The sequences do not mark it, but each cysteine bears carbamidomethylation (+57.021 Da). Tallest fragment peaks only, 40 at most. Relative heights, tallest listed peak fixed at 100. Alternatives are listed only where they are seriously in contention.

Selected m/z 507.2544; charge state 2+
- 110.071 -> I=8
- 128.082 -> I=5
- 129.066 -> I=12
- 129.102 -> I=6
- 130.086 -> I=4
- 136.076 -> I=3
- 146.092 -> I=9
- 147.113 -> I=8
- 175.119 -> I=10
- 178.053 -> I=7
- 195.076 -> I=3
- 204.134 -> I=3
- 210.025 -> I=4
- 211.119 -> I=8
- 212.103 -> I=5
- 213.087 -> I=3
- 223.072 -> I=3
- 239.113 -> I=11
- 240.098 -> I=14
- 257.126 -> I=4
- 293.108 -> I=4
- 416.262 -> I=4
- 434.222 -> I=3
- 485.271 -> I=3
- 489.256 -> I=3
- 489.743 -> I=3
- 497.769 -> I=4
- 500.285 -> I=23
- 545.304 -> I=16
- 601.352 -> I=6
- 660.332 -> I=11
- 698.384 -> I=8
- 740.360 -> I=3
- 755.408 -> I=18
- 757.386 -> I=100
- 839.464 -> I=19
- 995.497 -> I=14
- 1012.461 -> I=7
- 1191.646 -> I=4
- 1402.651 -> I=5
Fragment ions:
- 175.119: y1
- 416.262: y3
- 545.304: y4
- 660.332: y5
- 757.386: y6
- 257.126: b2
- 740.360: y6-NH3
- 434.222: y7-H2O^2
- 239.113: b2-H2O
- 240.098: b2-NH3
- 213.087: internal PD
Call: QQPDEQLR
Match confidence: confident, 99%
Mods: none
Elemental formula: C41H68N14O16
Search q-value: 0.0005
From protein: Heterogeneous nuclear ribonucleoprotein L (Hnrnpl, Q8R081)
Position in protein: 20-27
Species: Mus musculus
Observed mass: 1012.494 Da

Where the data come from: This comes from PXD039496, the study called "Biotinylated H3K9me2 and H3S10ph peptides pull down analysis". Sample organism: Mus musculus. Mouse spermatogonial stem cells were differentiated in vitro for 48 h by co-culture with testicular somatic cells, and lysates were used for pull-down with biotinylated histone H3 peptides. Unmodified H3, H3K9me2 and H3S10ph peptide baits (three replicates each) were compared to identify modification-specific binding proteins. Sample conditions: strain: EGFP-SSC cell line; material: spermatogonial stem cell lysate; treatment: H3S10ph peptide bait; time: 48 h differentiation co-culture; extract: biotin-streptavidin peptide pull-down, on-bead digest. Digested with trypsin. Which instrument? Orbitrap Fusion Lumos. These are deconvoluted peaks, so an ion of higher charge, the precursor included, can appear at its 1+ m/z.